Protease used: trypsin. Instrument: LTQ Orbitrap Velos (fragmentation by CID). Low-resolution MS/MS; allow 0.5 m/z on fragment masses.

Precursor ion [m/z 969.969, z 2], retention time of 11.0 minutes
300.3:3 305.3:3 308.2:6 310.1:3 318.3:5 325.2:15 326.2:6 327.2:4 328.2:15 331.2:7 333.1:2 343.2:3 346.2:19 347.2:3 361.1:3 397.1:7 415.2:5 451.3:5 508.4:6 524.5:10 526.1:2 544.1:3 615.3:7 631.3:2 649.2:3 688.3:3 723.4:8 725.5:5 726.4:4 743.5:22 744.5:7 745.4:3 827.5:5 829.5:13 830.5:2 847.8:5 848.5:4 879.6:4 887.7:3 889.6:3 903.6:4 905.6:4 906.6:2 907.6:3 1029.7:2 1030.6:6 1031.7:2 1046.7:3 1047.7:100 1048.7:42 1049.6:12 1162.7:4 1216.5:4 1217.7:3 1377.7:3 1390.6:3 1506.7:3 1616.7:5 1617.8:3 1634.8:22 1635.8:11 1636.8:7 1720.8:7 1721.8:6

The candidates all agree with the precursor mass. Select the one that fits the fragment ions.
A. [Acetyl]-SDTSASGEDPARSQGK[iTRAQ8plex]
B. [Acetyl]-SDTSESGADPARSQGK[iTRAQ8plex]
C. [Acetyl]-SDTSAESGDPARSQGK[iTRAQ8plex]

B = [Acetyl]-SDTSESGADPARSQGK[iTRAQ8plex].

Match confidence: confident, 99%
Fragment ions: 318.3 -> a3, 328.2 -> b3-H2O, 346.2 -> b3, 415.2 -> b4-H2O, 451.3 -> y1, 508.4 -> y2, 544.1 -> b5-H2O, 631.3 -> b6-H2O, 649.2 -> b6, 688.3 -> b7-H2O, 723.4 -> y4, 879.6 -> y5, 905.6 -> y15++, 1029.7 -> y7-H2O, 1030.6 -> y7-NH3, 1031.7 -> y7-NH3 13C, 1047.7 -> y7, 1048.7 -> y7 13C, 1162.7 -> y8, 1216.5 -> b12, 1217.7 -> b12 13C, 1377.7 -> y11, 1506.7 -> y12